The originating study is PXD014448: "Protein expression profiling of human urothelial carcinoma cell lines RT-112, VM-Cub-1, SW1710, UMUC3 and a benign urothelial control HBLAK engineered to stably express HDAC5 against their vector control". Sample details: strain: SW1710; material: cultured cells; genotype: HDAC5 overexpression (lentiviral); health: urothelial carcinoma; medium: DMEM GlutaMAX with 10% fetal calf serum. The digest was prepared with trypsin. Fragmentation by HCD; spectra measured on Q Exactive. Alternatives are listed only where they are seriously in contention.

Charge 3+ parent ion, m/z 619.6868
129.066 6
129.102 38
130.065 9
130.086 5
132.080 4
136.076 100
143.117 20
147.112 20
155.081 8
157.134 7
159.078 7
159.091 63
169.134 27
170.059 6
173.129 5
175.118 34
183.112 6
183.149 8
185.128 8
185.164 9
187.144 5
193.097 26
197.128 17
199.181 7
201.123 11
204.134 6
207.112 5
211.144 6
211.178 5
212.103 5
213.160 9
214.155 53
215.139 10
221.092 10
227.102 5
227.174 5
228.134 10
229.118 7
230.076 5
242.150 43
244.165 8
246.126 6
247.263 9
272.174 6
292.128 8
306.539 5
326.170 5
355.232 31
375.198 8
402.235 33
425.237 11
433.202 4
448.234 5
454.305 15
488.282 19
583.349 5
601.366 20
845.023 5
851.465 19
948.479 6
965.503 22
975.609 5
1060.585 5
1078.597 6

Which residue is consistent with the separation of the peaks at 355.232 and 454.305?
The spacing comes out at 99.073. That corresponds to valine (V), residue mass 99.068.

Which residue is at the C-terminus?
R (arginine).

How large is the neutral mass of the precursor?
Mass (neutral) 1856.039 Da, computed as (m/z − 1.00728) × 3.

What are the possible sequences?
[+57.0215]-ALLVEPVINSYLLAER (0.90)

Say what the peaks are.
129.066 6 b1
129.102 38 none
130.065 9 none
130.086 5 none
132.080 4 none
136.076 100 immonium Y
143.117 20 none
147.112 20 none
155.081 8 none
157.134 7 internal LA-CO
159.078 7 none
159.091 63 none
169.134 27 internal PV-CO
170.059 6 none
173.129 5 none
175.118 34 y1
183.112 6 none
183.149 8 none
185.128 8 internal LA
185.164 9 internal LV-CO
187.144 5 none
193.097 26 none
197.128 17 internal PV
199.181 7 internal LL-CO
201.123 11 internal VE-CO
204.134 6 none
207.112 5 none
211.144 6 none
211.178 5 none
212.103 5 none
213.160 9 internal LV
214.155 53 a2
215.139 10 none
221.092 10 none
227.102 5 internal EP
227.174 5 internal LL
228.134 10 internal IN
229.118 7 internal VE
230.076 5 none
242.150 43 b2
244.165 8 none
246.126 6 none
247.263 9 none
272.174 6 none
292.128 8 none
306.539 5 none
326.170 5 internal VEP
355.232 31 b3
375.198 8 y3
402.235 33 none
425.237 11 internal VEPV
433.202 4 none
448.234 5 none
454.305 15 b4
488.282 19 y4
583.349 5 b5
601.366 20 y5
845.023 5 none
851.465 19 y7
948.479 6 y8-NH3
965.503 22 y8
975.609 5 none
1060.585 5 y9-H2O
1078.597 6 y9

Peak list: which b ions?
b1, b2, b3, b4 and b5.